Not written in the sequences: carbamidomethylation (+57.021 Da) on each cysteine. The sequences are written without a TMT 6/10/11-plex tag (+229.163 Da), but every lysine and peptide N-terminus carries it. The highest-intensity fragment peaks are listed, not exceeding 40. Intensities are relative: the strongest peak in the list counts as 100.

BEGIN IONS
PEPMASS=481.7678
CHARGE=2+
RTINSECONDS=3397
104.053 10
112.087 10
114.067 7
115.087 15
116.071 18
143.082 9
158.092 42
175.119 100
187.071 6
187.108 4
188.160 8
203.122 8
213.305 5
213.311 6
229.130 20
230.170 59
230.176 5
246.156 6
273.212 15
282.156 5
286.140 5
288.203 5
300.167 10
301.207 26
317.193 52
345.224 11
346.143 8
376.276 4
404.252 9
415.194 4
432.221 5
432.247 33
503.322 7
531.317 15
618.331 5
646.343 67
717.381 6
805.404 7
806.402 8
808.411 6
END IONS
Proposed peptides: {"AMVDAAR": 0.99}
Molecular formula: C37[13C]4H72N11[15N]O12S
Share of listed intensity explained: 83%
Cleavages seen: 6 of 6
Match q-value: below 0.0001
Residues the ladder does not order: none
Fragment ions:
104.053,M immonium
112.087,R-NH3 immonium
115.087,int AA-CO
143.082,int AA
158.092,y1-NH3
175.119,y1
187.071,int DA
229.130,y2-NH3
230.170,intact tag
246.156,y2
273.212,a1
286.140,int VDA
300.167,y3-NH3
301.207,b1
317.193,y3
346.143,int MVD
404.252,a2
415.194,y4-NH3
432.221,y4
432.247,b2
503.322,a3
531.317,b3
646.343,b4
717.381,b5

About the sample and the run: The specimen is from Drosophila melanogaster. Experimental condition: material: whole embryos; time: 3-5 h after egg laying (post-MZT); extract: iPOND streptavidin pull-down of EdU-labelled nascent chromatin; multiplexed conditions: EdU pulse and thymidine chase replicates. Proteins were subjected to digestion with trypsin. MS/MS fragmentation: HCD.